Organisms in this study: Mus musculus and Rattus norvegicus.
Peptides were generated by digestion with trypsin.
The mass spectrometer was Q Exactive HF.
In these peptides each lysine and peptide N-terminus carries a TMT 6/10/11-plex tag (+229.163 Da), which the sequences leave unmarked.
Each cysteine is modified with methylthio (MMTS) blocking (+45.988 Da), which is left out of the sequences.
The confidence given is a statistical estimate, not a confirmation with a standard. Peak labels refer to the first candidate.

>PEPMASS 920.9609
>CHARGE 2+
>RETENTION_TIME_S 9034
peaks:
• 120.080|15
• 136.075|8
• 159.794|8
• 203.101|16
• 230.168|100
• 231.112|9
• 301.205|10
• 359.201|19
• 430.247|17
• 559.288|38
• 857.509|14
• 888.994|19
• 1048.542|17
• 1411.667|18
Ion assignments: 203.101 y(2) +PS, 359.201 y(3) +R, 1411.667 y(12), 301.205 b(1) +A, 430.247 b(2) +E, 559.288 b(3) +E, 1048.542 b(7), 120.080 immonium F, 136.075 immonium Y, 230.168 intact tag
Top candidate: AEEFTLQYGVDRPS (90%)
Modifications: only the fixed ones | Formula: C79[13C]4H126N19[15N]O27 | Matched intensity: 84% | Protein: Ubiquitin/ISG15-conjugating enzyme E2 L6 (Ube2l6, Q4V8J2) | Precursor neutral mass: 1839.907 Da